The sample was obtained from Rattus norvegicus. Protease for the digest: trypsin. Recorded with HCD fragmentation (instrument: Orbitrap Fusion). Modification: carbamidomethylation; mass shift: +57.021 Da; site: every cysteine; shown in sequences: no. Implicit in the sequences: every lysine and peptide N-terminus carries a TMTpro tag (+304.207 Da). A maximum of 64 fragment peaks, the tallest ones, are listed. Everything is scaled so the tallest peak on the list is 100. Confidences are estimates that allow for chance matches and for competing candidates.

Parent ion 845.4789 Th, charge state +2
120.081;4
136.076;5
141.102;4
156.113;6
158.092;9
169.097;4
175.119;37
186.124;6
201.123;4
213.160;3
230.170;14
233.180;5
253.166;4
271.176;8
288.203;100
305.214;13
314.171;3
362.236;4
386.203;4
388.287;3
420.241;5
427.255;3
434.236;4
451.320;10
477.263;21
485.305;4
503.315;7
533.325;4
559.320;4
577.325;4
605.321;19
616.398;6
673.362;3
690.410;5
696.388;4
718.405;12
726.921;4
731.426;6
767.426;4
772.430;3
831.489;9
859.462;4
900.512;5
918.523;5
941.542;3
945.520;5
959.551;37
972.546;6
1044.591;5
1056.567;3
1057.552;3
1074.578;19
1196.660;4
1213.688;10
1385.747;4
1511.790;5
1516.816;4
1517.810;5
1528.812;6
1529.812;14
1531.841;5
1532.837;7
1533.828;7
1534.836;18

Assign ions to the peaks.
175.119 (y1 +R), 288.203 (y2 +L), 559.320 (y5 +GVD), 673.362 (y6 +N), 772.430 (y7 +V), 859.462 (y8 +S), 972.546 (y9 +L), 1213.688 (y11 +QI), 362.236 (b1 +G), 477.263 (b2 +D), 605.321 (b3 +Q), 718.405 (b4 +I), 831.489 (b5 +L), 918.523 (b6 +S), 158.092 (y1-NH3), 271.176 (y2-NH3), 386.203 (y3-NH3), 1196.660 (y11-NH3), 900.512 (b6-H2O), 577.325 (a3), 690.410 (a4), 201.123 (int(LS)), 305.214 (whole tag)

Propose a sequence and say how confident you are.
GDQILSVNGVDLR [near certain, 99%]

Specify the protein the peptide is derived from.
Disks large homolog 4 (Dlg4, P31016), residues 356 to 368.

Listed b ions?
b1, b2, b3, b4, b5 and b6.

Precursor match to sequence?
With a calculated m/z of 845.4764, the error comes to +3.0 ppm.

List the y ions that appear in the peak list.
y1, y2, y5, y6, y7, y8, y9 and y11.